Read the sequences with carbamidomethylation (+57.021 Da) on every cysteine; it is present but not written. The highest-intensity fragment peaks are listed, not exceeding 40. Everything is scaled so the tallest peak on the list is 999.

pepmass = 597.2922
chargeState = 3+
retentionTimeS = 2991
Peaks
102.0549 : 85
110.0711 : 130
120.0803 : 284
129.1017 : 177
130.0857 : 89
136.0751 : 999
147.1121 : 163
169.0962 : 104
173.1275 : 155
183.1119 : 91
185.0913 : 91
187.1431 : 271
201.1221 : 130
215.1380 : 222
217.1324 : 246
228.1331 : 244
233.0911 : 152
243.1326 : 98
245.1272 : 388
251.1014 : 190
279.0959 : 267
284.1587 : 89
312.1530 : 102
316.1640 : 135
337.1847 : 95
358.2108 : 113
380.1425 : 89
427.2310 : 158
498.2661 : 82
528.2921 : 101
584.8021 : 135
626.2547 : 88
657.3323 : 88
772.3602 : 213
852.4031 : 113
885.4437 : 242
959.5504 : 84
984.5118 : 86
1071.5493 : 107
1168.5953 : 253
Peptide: YDTIEPSVIDEHMLK
P(correct): 99%
Molecular formula: C79H124N18O27S
Calculated mass: 1788.8604 Da
Error: -3.1 ppm
Explained intensity: 60%
Bonds covered: 10 of 14
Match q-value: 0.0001
Source protein: Dynein regulatory complex subunit 3 (LOC116291224, A0A6P8HES2)
Neutral mass: 1788.855 Da
Peaks accounted for: y1 at 147.1121; y4 at 528.2921; y5 at 657.3323; y6 at 772.3602; y7 at 885.4437; y8 at 984.5118; y9 at 1071.5493; y10 at 1168.5953; y10++ at 584.8021; b2 at 279.0959; b3 at 380.1425; y1-H2O at 129.1017; y1-NH3 at 130.0857; a2 at 251.1014; internal-PS at 185.0913; internal-TI-CO at 187.1431; internal-TI at 215.1380; internal-IE at 243.1326; internal-PSV at 284.1587; E immonium at 102.0549; H immonium at 110.0711; Y immonium at 136.0751

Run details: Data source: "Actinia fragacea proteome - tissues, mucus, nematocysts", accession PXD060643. Organism: Actinia fragacea. Digestion was done with trypsin. The instrument was Q Exactive HF, and the fragmentation method was HCD.